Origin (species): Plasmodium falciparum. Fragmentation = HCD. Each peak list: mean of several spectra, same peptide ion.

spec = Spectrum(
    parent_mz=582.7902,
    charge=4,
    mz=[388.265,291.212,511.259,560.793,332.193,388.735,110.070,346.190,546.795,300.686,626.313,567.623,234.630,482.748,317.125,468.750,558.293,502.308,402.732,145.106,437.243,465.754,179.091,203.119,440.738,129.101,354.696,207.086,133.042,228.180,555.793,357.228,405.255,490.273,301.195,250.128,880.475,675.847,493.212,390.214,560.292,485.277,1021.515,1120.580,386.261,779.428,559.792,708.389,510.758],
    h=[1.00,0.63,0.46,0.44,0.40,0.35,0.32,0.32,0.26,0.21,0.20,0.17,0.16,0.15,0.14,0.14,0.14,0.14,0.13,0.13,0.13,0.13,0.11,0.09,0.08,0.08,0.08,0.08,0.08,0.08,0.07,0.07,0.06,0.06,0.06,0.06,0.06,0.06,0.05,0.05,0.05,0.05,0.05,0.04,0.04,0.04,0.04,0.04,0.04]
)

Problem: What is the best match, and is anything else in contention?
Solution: [+144.1021]-K[+144.1021]NC[+57.0215]LC[+57.0215]GVMVTAS[+79.9663]HNPK[+144.1021]
Confidence in the match: 99%

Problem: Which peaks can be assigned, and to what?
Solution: y(1) at 291.212; y(2) at 388.265; y(3) at 502.308; b(3) 2+ at 346.190; b(4) 2+ at 402.732; b(5) 2+ at 482.748; b(6) at 1021.515; b(6) 2+ at 511.259; b(7) at 1120.580; b(7) 2+ at 560.793; b(8) 2+ at 626.313; b(9) 2+ at 675.847; y(3)-NH3 at 485.277; y(5)-H3PO4 at 708.389; y(5)-H3PO4 2+ at 354.696; y(6)-H3PO4 at 779.428; y(6)-H3PO4 2+ at 390.214; y(7)-H3PO4 at 880.475; y(7)-H3PO4 2+ at 440.738; y(8)-H3PO4 2+ at 490.273; y(9)-H3PO4 2+ at 555.793; precursor-H3PO4 4+ at 558.293; int(C[+57.0215]GV) at 317.125; immonium H at 110.070; immonium C(cam) at 133.042; whole tag at 145.106

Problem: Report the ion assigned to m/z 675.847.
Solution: That's b(9) 2+ at m/z 675.847, in other words the first 9 residues (KNCLCGVMV), charge 2+.

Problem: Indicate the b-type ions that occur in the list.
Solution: b3, b4, b5, b6, b7, b8 and b9.

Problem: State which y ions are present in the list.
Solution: y1, y2 and y3.